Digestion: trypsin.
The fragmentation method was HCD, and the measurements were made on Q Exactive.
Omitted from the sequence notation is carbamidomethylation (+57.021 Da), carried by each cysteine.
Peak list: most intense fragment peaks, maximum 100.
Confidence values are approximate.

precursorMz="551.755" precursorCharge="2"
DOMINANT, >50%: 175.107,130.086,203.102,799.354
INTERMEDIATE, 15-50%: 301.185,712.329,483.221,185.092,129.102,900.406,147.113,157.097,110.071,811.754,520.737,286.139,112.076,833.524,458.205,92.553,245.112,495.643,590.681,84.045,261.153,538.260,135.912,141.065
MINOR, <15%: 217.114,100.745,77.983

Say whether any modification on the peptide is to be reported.
None to report.

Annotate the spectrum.
- 147.113: y1
- 261.153: y2
- 538.260: y4
- 712.329: y6
- 799.354: y7
- 900.406: y8
- 203.102: b2
- 129.102: y1-H2O
- 130.086: y1-NH3
- 185.092: b2-H2O
- 286.139: b3-H2O
- 175.107: a2

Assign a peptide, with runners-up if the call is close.
TTTSSSYNNK
Confidence: 0.99

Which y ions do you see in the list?
y1, y2, y4, y6, y7 and y8.

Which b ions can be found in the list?
b2.